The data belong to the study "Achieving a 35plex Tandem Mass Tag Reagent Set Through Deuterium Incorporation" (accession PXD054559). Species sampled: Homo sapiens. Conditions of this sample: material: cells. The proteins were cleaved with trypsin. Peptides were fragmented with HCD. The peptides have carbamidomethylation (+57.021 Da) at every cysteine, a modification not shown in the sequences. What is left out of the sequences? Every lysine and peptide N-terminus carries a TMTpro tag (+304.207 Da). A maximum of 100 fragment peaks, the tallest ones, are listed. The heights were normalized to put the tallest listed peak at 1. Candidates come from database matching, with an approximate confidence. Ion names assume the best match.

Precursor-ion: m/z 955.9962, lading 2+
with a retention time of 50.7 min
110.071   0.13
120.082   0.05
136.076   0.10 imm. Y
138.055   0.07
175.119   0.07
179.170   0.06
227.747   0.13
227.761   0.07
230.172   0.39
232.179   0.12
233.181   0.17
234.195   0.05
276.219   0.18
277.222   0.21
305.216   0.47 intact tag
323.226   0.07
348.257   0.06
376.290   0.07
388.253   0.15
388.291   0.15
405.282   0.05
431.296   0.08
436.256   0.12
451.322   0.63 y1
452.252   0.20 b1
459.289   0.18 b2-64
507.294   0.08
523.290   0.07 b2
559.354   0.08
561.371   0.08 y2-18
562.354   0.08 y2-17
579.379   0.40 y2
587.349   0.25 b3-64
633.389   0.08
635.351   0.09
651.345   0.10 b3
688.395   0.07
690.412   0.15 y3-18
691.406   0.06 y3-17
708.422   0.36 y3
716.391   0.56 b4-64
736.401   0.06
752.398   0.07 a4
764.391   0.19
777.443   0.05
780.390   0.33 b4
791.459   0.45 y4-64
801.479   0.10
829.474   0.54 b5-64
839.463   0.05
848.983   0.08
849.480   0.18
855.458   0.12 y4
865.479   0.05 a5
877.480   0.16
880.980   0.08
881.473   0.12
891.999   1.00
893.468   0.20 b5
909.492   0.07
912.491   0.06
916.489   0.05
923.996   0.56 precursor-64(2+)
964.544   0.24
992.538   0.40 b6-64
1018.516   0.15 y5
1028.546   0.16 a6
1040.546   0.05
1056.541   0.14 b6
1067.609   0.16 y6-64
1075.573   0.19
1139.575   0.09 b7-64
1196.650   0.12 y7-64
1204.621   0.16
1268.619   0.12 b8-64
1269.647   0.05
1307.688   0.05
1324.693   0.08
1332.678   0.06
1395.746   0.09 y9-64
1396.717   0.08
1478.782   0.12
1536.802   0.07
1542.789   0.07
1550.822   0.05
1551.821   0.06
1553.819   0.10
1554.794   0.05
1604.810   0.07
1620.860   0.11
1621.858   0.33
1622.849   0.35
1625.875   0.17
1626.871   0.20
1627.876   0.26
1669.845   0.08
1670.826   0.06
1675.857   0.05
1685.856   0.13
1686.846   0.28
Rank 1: M(+15.99)AQELYM(+15.99)EQK
How sure: almost certain
Mods: oxidation on M1 and oxidation on M7 | Mass error: +0.2 ppm | Explained intensity: 46% | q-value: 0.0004 | Taxon: Homo sapiens